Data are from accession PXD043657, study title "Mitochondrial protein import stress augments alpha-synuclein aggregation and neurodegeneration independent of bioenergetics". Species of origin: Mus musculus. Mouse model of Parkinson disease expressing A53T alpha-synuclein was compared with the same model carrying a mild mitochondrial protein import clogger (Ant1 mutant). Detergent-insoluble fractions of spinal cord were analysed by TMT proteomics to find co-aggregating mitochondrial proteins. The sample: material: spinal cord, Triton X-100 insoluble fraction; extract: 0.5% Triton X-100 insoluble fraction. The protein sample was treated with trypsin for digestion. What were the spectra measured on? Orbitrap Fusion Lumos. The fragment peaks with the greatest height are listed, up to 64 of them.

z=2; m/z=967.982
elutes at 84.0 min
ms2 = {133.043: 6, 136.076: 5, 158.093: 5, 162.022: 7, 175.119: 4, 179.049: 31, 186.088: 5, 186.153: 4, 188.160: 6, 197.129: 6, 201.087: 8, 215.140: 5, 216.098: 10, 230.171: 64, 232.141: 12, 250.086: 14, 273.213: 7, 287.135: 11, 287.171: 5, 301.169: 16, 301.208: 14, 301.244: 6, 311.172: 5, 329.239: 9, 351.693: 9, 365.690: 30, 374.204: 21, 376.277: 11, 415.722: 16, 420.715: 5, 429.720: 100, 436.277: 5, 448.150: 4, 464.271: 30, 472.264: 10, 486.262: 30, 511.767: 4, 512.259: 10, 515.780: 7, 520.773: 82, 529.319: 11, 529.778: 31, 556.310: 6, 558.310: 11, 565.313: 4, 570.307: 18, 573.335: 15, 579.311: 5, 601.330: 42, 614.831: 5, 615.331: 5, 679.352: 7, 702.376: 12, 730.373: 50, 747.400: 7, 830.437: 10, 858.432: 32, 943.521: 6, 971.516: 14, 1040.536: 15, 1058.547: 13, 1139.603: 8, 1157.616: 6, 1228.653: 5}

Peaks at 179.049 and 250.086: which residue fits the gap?
It works out to 71.037, which fits alanine (A) (residue mass 71.037).

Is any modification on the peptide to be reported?
Yes, this peptide has a TMT 6/10/11-plex tag on the N-terminus and carbamidomethylation on C15.

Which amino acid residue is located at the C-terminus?
Cysteine, written C.

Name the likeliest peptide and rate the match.
1) [TMT6plex]-AYHEQLSVAEITNAC[Carbamidomethyl] - 99%

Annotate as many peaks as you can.
- 133.043: imm(C(cam))
- 136.076: imm(Y)
- 158.093: internal NA-CO
- 179.049: y1
- 186.088: internal NA
- 197.129: internal IT-H2O
- 201.087: internal AE
- 215.140: internal IT
- 216.098: internal TN
- 230.171: cleaved tag
- 250.086: y2
- 273.213: a1
- 287.135: internal TNA
- 301.208: b1
- 436.277: a2
- 448.150: y4-NH3
- 464.271: b2
- 520.773: b7-H2O^2
- 529.778: b7^2
- 570.307: b8-H2O^2
- 573.335: a3
- 579.311: b8^2
- 601.330: b3
- 614.831: b9^2
- 615.331: b9^2 isotope
- 679.352: b10^2
- 702.376: a4
- 730.373: b4
- 830.437: a5
- 858.432: b5
- 943.521: a6
- 971.516: b6
- 1040.536: b7-H2O
- 1058.547: b7
- 1139.603: b8-H2O
- 1157.616: b8
- 1228.653: b9

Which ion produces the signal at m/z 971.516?
m/z 971.516 = b6; the first 6 residues (AYHEQL), charge 1+.

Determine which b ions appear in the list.
b1, b2, b3, b4, b5, b6, b7, b8, b9 and b10.